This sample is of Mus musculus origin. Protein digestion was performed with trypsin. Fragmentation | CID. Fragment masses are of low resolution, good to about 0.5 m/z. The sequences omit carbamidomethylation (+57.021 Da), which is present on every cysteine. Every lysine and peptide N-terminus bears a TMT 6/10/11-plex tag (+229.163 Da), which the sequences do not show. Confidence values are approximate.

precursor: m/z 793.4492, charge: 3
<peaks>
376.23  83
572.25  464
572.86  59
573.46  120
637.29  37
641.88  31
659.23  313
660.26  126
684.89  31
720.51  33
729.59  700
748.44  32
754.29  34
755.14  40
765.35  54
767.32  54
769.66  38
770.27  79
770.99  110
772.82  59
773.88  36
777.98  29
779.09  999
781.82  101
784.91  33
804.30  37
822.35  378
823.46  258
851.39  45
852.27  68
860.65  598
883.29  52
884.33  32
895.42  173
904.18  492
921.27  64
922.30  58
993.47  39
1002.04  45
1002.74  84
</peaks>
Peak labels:
| m/z | ion |
|---|---|
| 376.23 | y1 |
| 572.25 | y3 |
| 659.23 | y4 |
| 822.35 | y5 |
| 748.44 | y12++ |
| 754.29 | b5 |
| 883.29 | b6 |
| 729.59 | b12++ |
| 779.09 | b13++ |
| 860.65 | b14++ |
| 904.18 | b15++ |
| 1002.04 | b17++ |
| 895.42 | b15-H2O++ or b15-NH3++ |
| 660.26 | y4 iso1 |
| 823.46 | y5 iso1 |
| 884.33 | b6 iso1 |
Best hit: LQGLLESSNTNAVYSPVK
Match probability: 0.90
Molecular formula: C100[13C]8H178N24[15N]2O33
Theoretical neutral mass: 2377.3259 Da
Error: -0.0 ppm
Matched intensity: 78%
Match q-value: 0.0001
Source protein: Unconventional myosin-XVI (Myo16, Q5DU14)
Protein's organism: Mus musculus
Precursor neutral mass: 2377.326 Da